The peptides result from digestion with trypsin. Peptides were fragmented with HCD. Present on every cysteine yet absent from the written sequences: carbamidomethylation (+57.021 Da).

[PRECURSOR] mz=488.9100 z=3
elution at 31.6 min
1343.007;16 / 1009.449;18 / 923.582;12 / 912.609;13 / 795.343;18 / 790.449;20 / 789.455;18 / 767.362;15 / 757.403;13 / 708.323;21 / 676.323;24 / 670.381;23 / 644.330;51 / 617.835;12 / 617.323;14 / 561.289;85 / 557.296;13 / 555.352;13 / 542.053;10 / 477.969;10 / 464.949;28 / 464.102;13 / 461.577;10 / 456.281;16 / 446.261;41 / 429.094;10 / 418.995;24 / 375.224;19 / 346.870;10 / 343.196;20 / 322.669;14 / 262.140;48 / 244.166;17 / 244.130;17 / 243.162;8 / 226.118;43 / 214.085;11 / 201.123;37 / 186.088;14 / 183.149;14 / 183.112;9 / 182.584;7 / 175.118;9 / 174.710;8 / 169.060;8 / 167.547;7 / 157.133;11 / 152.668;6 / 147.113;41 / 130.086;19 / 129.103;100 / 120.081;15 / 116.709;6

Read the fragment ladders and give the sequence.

The neutral mass of the precursor (m/z 488.9100, 3+) is 1463.708 Da.

Starting from water plus a proton (19.018), the y series reads from the C-terminus:
y1 147.113: +128.095 = K
y2 262.140: +115.027 = D
y3 375.224: +113.084 = L/I
y4 446.261: +71.037 = A
y5 561.289: +115.028 = D
y6 708.323: +147.034 = M(+15.99)
y? 1009.449: +301.126 = a gap consistent with D + W
Delta (MH+ - last y): 455.27 = a gap that this step does not resolve

b-ion series, N-terminus onward, starting at 1.007 (a proton):
b? 456.281: +455.274 = a gap that this step does not resolve
b? 555.352: +99.071 = V
b? 670.381: +115.029 = D
b? 757.403: +87.022 = S

So far the sequence reads [455.274]VDSM(+15.99)DALDK, with masses in place of the unread parts. Each L may be isoleucine.

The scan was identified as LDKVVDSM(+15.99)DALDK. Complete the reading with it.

LDKV accounts for the 455.274 gap (calc. 455.274).
Its calculated mass is 1463.718 Da, and the precursor gives 1463.708.

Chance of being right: 0.90
Matched peaks: 129.103 y_1-H2O, 130.086 y_1-NH3, 147.113 y_1, 201.123 a_2, 244.130 y_2-H2O, 262.140 y_2, 343.196 int DKV, 375.224 y_3, 446.261 y_4, 456.281 b_4, 555.352 b_5, 561.289 y_5, 670.381 b_6, 676.323 y_12++, 708.323 y_6, 757.403 b_7, 1009.449 y_9